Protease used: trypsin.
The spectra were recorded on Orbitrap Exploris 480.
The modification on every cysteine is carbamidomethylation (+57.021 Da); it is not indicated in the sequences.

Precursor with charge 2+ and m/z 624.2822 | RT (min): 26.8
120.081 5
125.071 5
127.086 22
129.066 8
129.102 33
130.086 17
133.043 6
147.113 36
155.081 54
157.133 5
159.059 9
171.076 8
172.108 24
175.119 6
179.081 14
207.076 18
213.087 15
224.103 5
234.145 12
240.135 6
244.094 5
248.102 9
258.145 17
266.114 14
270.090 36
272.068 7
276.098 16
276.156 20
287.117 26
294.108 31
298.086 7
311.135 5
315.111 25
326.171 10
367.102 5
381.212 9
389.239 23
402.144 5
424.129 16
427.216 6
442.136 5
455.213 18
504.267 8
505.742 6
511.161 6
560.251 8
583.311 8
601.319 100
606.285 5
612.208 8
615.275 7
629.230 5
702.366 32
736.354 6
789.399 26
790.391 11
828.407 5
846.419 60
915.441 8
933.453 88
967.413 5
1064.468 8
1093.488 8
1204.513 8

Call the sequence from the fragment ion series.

The neutral mass calculated from the precursor m/z 624.2822 and charge 2+ is 1246.550 Da.

y series, read from the C-terminus, beginning at water plus a proton (19.018):
y1 147.113: +128.095 = K
y2 276.156: +129.043 = E
y3 389.239: +113.083 = L/I
y4 504.267: +115.028 = D
y5 601.319: +97.052 = P
y6 702.366: +101.047 = T
y7 789.399: +87.033 = S
y8 846.419: +57.020 = G
y9 933.453: +87.034 = S
y10 1093.488: +160.035 = C(+57.02)
Remaining mass between the last y ion and MH+: 154.07 = possibly G + P

b series, N-terminal end first, starting from the mass of a proton (1.007):
b ion 155.081: +154.074 = possibly G + P
b ion 315.111: +160.030 = C(+57.02)
b ion 402.144: +87.033 = S

Combined: [154.074]CSGSTPDLEK. These steps give only the mass of each gap. L = Leu or Ile.

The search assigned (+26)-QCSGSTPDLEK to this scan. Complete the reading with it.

154.074: (+26)-Q, 154.074 by calculation
Calculated mass 1246.550 Da; observed 1246.550 Da.

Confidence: 90%
Peak assignments: 127.086 (a1) | 129.102 (y1-H2O) | 130.086 (y1-NH3) | 133.043 (imm(C(cam))) | 147.113 (y1) | 155.081 (b1) | 213.087 (PD internal) | 258.145 (y2-H2O) | 276.156 (y2) | 287.117 (a2) | 298.086 (b2-NH3) | 315.111 (b2) | 326.171 (PDL internal) | 389.239 (y3) | 402.144 (b3) | 427.216 (TPDL internal) | 442.136 (b4-NH3) | 455.213 (PDLE internal) | 504.267 (y4) | 583.311 (y5-H2O) | 601.319 (y5) | 615.275 (precursor-H2O^2) | 629.230 (b6-H2O) | 702.366 (y6) | 789.399 (y7) | 828.407 (y8-H2O) | 846.419 (y8) | 915.441 (y9-H2O) | 933.453 (y9) | 1093.488 (y10)